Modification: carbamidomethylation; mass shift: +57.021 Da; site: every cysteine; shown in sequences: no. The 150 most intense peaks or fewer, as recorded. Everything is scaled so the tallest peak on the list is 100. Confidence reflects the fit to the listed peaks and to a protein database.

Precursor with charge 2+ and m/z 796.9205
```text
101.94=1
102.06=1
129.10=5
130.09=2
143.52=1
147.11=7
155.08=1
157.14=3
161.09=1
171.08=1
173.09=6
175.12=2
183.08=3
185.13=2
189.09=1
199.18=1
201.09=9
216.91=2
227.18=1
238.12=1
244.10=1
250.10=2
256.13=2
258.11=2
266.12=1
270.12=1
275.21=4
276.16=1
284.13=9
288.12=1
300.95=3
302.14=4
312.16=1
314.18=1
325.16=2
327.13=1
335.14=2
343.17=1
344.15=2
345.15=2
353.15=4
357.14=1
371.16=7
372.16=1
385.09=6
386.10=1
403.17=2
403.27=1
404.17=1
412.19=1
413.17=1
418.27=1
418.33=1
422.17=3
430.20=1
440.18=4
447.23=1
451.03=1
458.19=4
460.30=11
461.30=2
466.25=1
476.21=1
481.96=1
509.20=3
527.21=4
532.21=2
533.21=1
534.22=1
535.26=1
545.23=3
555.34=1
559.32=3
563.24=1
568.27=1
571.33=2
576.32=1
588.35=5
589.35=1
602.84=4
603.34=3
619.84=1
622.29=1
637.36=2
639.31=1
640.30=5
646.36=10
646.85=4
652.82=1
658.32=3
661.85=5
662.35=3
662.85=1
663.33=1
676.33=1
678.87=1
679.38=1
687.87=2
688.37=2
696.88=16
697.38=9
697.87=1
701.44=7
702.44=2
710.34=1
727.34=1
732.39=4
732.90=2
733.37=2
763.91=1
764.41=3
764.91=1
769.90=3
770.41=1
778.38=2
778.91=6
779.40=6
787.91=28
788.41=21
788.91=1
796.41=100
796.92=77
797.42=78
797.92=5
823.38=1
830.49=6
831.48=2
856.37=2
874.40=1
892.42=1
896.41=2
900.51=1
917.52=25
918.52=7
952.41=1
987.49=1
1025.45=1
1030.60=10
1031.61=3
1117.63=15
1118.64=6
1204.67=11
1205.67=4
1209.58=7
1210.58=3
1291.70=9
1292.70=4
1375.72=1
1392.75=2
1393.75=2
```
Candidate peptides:
#1 EATSSSLSELQGQKK - 0.99
Mods: none
Molecular formula: C65H113N19O27
Theoretical neutral mass: 1591.8053 Da
Error: +13.2 ppm
Intensity explained: 65%
Cleavages seen: 14 of 14
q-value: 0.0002
From protein: Large ribosomal subunit protein bL9 (rplI, A0AAW9K4U2)
Residues: 38-52
Species: Carnobacterium maltaromaticum
Neutral mass: 1591.826 Da
Labelled peaks: 797.42 is p++ isotope | 796.92 is p++ | 787.91 is p-H2O++ | 917.52 is y8 | 788.41 is p-H2O++ isotope | 696.88 is y13++ | 1117.63 is y10 | 460.30 is y4 | 1204.67 is y11 | 1030.60 is y9 | 646.36 is y12++ | 1291.70 is y12 | 697.38 is y13++ isotope | 201.09 is b2 | 284.13 is b3-H2O | 701.44 is y6 | 371.16 is b4-H2O | 918.52 is y8 isotope | 147.11 is y1 | 1118.64 is y10 isotope | 830.49 is y7 | 173.09 is a2 | 588.35 is y5 | 129.10 is y1-H2O | 797.92 is p++ 2nd isotope | 275.21 is y2 | 646.85 is y12++ isotope | 1205.67 is y11 isotope | 302.14 is b3 | 1292.70 is y12 isotope | 458.19 is b5-H2O | 602.84 is y11++ | 732.39 is y14++ | 1031.61 is y9 isotope | 183.08 is b2-H2O | 545.23 is b6-H2O | 658.32 is b7-H2O | 559.32 is y10++ | 603.34 is y11++ isotope | 1392.75 is y13 | 130.09 is y1-NH3 | 571.33 is y5-NH3 | 688.37 is y13-NH3++ | 732.90 is y14++ isotope | 687.87 is y13-H2O++ | 831.48 is y7 isotope | 461.30 is y4 isotope | 1393.75 is y13 isotope | 476.21 is b5 | 102.06 is a1 | 788.91 is p-H2O++ 2nd isotope | 161.09 is int(TS-CO) | 189.09 is int(TS) | 676.33 is b7 | 589.35 is y5 isotope | 171.08 is int(TS-H2O) | 697.87 is y13++ 2nd isotope | 874.40 is b9-H2O | 403.27 is y3 | 1375.72 is y13-NH3 | 372.16 is b4-H2O isotope | 563.24 is b6

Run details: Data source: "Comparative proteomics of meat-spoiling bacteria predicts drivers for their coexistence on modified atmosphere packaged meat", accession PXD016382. Experimental condition: material: bacterial cells; medium: meat simulation medium; time: exponential growth phase. Digested with trypsin. Instrument = Q Exactive HF-X; fragmentation = HCD.